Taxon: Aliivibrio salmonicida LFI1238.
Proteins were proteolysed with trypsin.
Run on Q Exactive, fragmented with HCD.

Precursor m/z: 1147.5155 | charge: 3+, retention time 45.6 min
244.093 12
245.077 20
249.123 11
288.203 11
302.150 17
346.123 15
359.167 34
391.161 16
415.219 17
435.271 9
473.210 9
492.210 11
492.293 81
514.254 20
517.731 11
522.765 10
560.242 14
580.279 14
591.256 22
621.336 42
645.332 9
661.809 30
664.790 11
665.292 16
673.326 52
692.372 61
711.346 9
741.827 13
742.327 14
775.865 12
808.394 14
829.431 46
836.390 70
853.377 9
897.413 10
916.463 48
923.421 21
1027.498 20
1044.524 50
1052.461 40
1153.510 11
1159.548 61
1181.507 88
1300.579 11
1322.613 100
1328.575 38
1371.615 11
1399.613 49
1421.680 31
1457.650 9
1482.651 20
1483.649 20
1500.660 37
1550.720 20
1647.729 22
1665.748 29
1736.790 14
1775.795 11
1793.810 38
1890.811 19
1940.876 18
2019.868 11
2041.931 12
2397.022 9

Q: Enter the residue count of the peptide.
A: 30 residues in total.

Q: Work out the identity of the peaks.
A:
244.093  internal DQ
245.077  internal DE
249.123  internal TF
288.203  y2
346.123  internal SEE
359.167  b3
391.161  internal FGAD
415.219  y7^2
435.271  y3
473.210  b4
492.293  y4
514.254  y9-17^2
517.731  b9-18^2
522.765  y9^2
560.242  b5
580.279  y10^2
591.256  b10^2
621.336  y5
645.332  a6
661.809  y11^2
664.790  b11^2
665.292  b11^2+i
673.326  b6
692.372  y6
711.346  y12^2
741.827  b13-18^2
742.327  b13-17^2
775.865  y13^2
808.394  a7
829.431  y7
836.390  b7
897.413  y16^2
916.463  y8
923.421  b8
1027.498  y9-17
1044.524  y9
1052.461  b9
1153.510  a10
1159.548  y10
1181.507  b10
1300.579  a11
1322.613  y11
1328.575  b11
1371.615  a12
1399.613  b12
1421.680  y12
1482.651  b13-18
1483.649  b13-18+i
1500.660  b13
1550.720  y13
1647.729  b14
1665.748  y14
1736.790  y15
1775.795  b16
1793.810  y16
1890.811  b17
1940.876  y17
2019.868  b18
2041.931  y18
2397.022  b21

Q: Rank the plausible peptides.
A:
1. RSDNSLYSEEFATFGADEVYDQSHAEGFIR [0.99]

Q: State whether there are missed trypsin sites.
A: The peptide has 1, after R1.